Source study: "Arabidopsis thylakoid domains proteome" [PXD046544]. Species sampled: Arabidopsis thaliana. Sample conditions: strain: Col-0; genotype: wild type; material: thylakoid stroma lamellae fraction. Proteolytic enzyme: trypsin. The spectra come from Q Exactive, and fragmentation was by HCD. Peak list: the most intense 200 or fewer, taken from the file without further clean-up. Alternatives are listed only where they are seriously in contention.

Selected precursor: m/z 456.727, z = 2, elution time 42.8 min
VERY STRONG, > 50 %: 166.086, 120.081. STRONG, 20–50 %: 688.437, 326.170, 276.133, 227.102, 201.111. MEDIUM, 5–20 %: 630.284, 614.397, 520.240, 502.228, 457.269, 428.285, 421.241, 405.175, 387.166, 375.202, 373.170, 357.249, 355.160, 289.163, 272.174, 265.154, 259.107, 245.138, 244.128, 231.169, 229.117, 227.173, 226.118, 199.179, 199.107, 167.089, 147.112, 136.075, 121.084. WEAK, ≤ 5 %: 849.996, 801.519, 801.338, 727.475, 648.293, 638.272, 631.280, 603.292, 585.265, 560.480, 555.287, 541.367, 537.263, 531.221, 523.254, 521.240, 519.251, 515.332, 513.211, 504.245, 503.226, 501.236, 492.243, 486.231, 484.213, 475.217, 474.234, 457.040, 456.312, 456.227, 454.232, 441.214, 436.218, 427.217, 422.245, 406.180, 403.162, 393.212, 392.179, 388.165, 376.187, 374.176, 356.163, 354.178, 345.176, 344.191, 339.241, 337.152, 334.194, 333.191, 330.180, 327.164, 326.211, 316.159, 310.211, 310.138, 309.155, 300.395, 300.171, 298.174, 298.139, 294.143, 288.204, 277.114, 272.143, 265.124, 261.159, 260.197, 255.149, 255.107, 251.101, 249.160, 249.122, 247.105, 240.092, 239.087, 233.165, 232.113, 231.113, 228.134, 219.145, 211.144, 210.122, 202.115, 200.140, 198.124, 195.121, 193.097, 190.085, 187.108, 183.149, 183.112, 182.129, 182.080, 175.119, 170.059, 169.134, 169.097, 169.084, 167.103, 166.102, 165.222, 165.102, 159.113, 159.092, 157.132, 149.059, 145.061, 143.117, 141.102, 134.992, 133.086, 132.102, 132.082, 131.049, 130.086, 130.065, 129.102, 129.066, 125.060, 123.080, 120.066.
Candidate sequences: {"GSVEFQVF": 0.99}
Elemental formula: C43H61N9O13
Calculated mass: 911.4389 Da
Bond coverage: 6 of 7
Protein: Small ribosomal subunit protein uS15c (rps15, P56805)
Position in protein: 18-25
Observed mass: 911.439 Da
Termini: one end was not made by the enzyme
Peak assignments: 120.081 imm. F, 166.086 y1, 226.118 b3-H2O, 373.170 b4, 387.166 int(EFQ-H2O), 520.240 b5, 265.154 y2, 405.175 int(EFQ), 121.084 imm. F isotope, 167.089 y1 isotope, 375.202 y3-H2O, 355.160 b4-H2O, 244.128 b3, 502.228 b5-H2O, 630.284 b6-H2O, 145.061 b2, 504.245 int(VEFQ), 345.176 a4, 492.243 a5, 648.293 b6, 374.176 b4 isotope, 388.165 int(EFQ-H2O) isotope, 521.240 b5 isotope, 376.187 y3-NH3, 356.163 b4-H2O isotope, 406.180 int(EFQ) isotope, 393.212 y3, 523.254 y4-NH3